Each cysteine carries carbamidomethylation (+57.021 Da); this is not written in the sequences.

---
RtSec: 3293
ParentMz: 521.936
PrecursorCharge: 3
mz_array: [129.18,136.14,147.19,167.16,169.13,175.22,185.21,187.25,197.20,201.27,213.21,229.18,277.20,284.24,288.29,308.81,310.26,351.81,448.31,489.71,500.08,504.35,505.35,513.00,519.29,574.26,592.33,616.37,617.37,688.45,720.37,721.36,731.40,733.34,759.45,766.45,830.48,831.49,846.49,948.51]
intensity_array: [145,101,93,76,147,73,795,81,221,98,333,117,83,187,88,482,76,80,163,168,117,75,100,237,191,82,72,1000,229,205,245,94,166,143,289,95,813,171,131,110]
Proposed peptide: KVNYSQIDPALCR (99%)
Modified residues: only the fixed ones | Formula: C67H110N20O21S | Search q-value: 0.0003 | Stretches of unproven order: K1-Y4, L11-C12
Assignments: 136.14 (immonium Y), 175.22 (y1), 308.81 (y5^2), 351.81 (b6-H2O^2), 448.31 (y3), 505.35 (b4), 519.29 (y4), 574.26 (b5-H2O), 592.33 (b5), 616.37 (y5), 617.37 (y5+i), 720.37 (b6), 721.36 (b6+i), 731.40 (y6), 948.51 (b8)

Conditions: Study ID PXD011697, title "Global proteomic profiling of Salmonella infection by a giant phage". The enzyme used for digestion was trypsin. Instrument of acquisition: Orbitrap Fusion Lumos. Low-resolution MS/MS; allow 0.5 m/z on fragment masses.